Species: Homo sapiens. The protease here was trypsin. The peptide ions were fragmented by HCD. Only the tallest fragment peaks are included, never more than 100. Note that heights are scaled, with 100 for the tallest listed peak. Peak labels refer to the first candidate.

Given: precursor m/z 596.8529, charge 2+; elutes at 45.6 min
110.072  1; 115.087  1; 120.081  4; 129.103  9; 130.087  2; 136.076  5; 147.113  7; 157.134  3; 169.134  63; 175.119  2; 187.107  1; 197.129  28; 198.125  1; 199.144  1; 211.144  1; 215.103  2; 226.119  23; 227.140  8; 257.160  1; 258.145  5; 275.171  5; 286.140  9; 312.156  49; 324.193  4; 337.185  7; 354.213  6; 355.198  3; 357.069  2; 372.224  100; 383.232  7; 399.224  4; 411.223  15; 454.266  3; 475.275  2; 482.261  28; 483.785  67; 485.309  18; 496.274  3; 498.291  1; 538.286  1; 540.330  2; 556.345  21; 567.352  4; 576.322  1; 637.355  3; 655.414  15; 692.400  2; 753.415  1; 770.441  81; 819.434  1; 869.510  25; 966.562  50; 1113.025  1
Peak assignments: y1 +K at 147.113; y2 +Q at 275.171; y3 +P at 372.224; y4 +L at 485.309; y5 +A at 556.345; y6 +V at 655.414; y7 +D at 770.441; y8 +V at 869.510; y9 +P at 966.562; y9++ at 483.785; y10++ +I at 540.330; b2 +(ac)-AI at 227.140; b3 +P at 324.193; b5 +VD at 538.286; b6 +V at 637.355; y1-H2O at 129.103; y1-NH3 at 130.087; y2-H2O at 257.160; y2-NH3 at 258.145; y3-H2O at 354.213; y3-NH3 at 355.198; y7-NH3 at 753.415; y9-NH3++ at 475.275; a2 at 199.144; int(PV-CO) at 169.134; int(VD-CO) at 187.107; int(PV) at 197.129; int(PQ-CO) at 198.125; int(IP) at 211.144; int(VD) at 215.103; int(PQ) at 226.119; int(DVA) at 286.140; int(PVD) at 312.156; int(DVAL) at 399.224; int(PVDV) at 411.223; int(PVDVA) at 482.261
Top candidate: (ac)-AIPVDVALPQK, probability 99%
Mods: acetylation on the N-terminus | Formula: C55H93N13O16 | Monoisotopic mass: 1191.6863 Da | Precursor error: +4.1 ppm | Intensity explained: 93% | Species: Homo sapiens | Precursor neutral mass: 1191.691 Da | Order taken from the database: none